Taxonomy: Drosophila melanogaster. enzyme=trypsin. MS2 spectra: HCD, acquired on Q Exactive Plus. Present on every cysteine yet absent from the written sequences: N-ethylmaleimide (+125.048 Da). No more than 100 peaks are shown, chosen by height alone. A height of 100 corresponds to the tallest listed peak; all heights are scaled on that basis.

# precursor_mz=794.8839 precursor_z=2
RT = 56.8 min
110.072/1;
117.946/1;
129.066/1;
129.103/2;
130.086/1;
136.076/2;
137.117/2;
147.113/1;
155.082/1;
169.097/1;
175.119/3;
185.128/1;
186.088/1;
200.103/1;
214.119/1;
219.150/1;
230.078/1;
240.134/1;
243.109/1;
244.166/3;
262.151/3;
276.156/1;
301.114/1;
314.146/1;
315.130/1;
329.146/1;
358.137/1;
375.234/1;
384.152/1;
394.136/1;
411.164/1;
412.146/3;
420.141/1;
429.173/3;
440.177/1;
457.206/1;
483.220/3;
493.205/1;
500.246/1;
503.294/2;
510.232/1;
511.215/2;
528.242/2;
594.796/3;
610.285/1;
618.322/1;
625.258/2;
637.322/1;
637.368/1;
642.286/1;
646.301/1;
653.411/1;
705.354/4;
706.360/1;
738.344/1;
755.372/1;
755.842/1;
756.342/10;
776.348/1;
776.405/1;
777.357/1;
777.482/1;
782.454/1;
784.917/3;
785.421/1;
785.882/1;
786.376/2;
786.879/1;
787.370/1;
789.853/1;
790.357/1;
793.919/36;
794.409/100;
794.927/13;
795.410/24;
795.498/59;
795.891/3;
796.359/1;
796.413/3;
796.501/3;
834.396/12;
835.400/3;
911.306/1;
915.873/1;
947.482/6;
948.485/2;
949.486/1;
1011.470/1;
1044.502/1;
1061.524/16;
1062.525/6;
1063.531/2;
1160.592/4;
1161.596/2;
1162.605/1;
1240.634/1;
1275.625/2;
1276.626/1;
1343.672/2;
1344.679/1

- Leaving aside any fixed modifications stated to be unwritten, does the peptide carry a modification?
  Yes, report deamidation on N5.

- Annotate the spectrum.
  b2 = 129.066, y1 = 175.119, int. AN = 186.088, b3 = 200.103, int. VN = 214.119, int. NN(deam) = 230.078, int. GAN = 243.109, y2 = 262.151, int. ANN(deam) = 301.114, b4 = 314.146, int. NN(deam)V = 329.146, int. GANN(deam) = 358.137, y3 = 375.234, b5-H2O = 411.164, b5-NH3 = 412.146, b5 = 429.173, a6 = 500.246, y4 = 503.294, b6-H2O = 510.232, b6-NH3 = 511.215, b6 = 528.242, y5 = 618.322, b7-NH3 = 625.258, b7 = 642.286, y6 = 705.354, y6 isotope = 706.360, b8-NH3 = 738.344, b8 = 755.372, precursor-H2O++ = 785.882, precursor-NH3++ = 786.376, precursor-NH3++ isotope = 786.879, y7 = 834.396, y7 isotope = 835.400, y8 = 947.482, y8 isotope = 948.485, y8 2nd isotope = 949.486, y9-NH3 = 1044.502, y9 = 1061.524, y9 isotope = 1062.525, y9 2nd isotope = 1063.531, y10 = 1160.592, y10 isotope = 1161.596, y10 2nd isotope = 1162.605, y11 = 1275.625, y11 isotope = 1276.626

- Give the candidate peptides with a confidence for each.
  1) AGANN(deam)VNIESDQISR	90%
2) AGAN(deam)NVNIESDQISR	10%